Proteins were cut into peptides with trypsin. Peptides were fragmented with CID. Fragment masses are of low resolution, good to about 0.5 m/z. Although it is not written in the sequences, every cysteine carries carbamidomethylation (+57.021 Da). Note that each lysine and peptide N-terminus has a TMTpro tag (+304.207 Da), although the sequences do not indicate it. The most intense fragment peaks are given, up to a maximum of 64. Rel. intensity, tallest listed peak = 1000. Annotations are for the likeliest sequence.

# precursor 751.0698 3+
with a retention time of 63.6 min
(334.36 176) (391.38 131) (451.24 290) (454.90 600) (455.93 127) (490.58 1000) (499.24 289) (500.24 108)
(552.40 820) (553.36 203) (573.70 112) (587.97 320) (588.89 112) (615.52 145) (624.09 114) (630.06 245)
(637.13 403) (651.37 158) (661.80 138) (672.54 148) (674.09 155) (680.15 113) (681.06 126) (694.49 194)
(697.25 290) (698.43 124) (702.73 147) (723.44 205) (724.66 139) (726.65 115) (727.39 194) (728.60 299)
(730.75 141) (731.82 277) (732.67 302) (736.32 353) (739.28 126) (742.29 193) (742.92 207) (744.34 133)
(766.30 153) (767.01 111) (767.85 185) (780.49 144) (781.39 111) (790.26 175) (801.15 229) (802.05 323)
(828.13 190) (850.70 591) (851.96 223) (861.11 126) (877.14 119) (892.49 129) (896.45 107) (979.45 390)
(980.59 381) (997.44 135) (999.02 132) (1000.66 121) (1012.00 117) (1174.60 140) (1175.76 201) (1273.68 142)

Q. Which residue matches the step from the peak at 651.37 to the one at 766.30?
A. The residue mass of aspartate (D) is 115.03, which matches the gap of 114.93.

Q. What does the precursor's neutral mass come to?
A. Using (m/z − 1.00728) × 3, the mass is 2250.188 Da.

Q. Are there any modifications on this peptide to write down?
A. Reportable modification: yes; phosphorylation on S9.

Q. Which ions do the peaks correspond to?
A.
  451.24 y1 +K
  552.40 y2 +T
  651.37 y3 +V
  766.30 y4 +D
  637.13 y8²⁺
  672.54 y9²⁺ +A
  736.32 y10²⁺ +Q
  877.14 y13²⁺ +PAL
  499.24 b2 +GH
  780.49 b5 +PAL
  454.90 b6²⁺ +Q
  979.45 b7 +A
  490.58 b7²⁺
  850.70 b13²⁺
  1174.60 y8-H3PO4
  630.06 b10-H3PO4²⁺
  694.49 b11-H3PO4²⁺
  851.96 b14-H3PO4²⁺
  334.36 b4²⁺ or a1
  587.97 y8-H3PO4²⁺ or y7²⁺
  828.13 y13-H3PO4²⁺ or y12²⁺
  500.24 b2 isotope
  553.36 y2 isotope

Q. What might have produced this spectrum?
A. GHPALQAPS[+79.9663]LEDVTK - very high, 99%

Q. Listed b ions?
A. b2, b5, b6, b7 and b13.

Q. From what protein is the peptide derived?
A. Rho guanine nucleotide exchange factor 17 (Arhgef17, Q80U35), residues 986 to 1000.

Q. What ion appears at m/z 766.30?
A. The identity of the m/z 766.30 peak is y4: the last 4 residues (DVTK), charge 1+.